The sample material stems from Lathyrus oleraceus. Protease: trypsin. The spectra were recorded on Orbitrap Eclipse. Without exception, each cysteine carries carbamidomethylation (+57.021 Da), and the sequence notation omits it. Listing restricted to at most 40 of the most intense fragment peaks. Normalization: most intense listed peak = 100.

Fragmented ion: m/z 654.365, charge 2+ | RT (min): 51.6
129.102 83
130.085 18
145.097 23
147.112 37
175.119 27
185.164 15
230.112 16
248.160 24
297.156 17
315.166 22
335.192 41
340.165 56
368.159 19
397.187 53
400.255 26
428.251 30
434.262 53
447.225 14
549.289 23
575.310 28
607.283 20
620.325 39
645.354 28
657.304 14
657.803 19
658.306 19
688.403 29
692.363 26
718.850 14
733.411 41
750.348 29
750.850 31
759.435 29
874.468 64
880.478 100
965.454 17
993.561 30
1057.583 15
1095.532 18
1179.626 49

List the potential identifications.
KGEIFLADVSTK (almost certain, 99%)

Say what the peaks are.
147.112: y1
248.160: y2
335.192: y3
434.262: y4
549.289: y5
620.325: y6
733.411: y7
880.478: y8
993.561: y9
1179.626: y11
315.166: b3
428.251: b4
688.403: b6
759.435: b7
874.468: b8
129.102: y1-H2O
130.085: y1-NH3
297.156: b3-H2O
400.255: a4
645.354: parent-H2O++
447.225: internal-GEIF

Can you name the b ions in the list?
b3, b4, b6, b7 and b8.

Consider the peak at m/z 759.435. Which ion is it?
The signal at m/z 759.435 is annotated b7: the first 7 residues (KGEIFLA), charge 1+.